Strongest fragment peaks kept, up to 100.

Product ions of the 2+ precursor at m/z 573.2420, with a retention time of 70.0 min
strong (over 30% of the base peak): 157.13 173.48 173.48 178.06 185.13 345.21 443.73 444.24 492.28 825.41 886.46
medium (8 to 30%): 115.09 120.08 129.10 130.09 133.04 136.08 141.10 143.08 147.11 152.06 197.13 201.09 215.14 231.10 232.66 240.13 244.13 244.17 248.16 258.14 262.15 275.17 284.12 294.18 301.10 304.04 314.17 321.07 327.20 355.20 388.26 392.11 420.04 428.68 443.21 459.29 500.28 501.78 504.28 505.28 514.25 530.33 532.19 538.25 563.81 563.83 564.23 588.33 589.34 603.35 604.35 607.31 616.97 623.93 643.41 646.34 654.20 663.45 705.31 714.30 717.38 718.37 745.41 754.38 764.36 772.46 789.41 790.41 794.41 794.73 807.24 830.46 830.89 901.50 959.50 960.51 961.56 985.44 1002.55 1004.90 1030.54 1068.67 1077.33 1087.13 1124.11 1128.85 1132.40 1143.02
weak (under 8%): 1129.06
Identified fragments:
- immonium F, 120.08
- y1-H2O, 129.10
- y1-NH3, 130.09
- a1, 133.04
- y1, 147.11
- y2, 248.16
- b2, 321.07
- y3-H2O, 327.20
- y3, 345.21
- b3, 392.11
- y4, 492.28
- prec-H2O++, 564.23
- y5, 607.31
- b5, 654.20
- y6, 754.38
- y7, 825.41
- y8, 985.44
Candidate peptides:
* C(+57.02)C(+57.02)AFDFPTK, probability 99%
Elemental formula: C50H72N12O15S2
Matched intensity: 20%
Bonds covered: 8 of 8
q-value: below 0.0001
Source protein: Alpha-amylase (CHLRE_08g385500v5, A0A2K3DID5)
Residues: 236-244
Neutral mass: 1144.469 Da
Order not fixed by the main ion series: none
Another precursor seems to contribute: LAELEEALQK, charge 2, m/z 572.32; its peaks: b2 185.13, y2 275.17, b3 314.17, y3 388.26, y4 459.29, y5 588.33, y6 717.38, y7 830.46, y8 959.50, y9 1030.54

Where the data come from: The material is from Chlamydomonas reinhardtii. Sample conditions: material: soluble secretome of mating gametes; extract: SDS-PAGE gel slice, tryptic digest. Protease used: trypsin. The peptide ions were fragmented by HCD; the mass spectrometer was Orbitrap Fusion.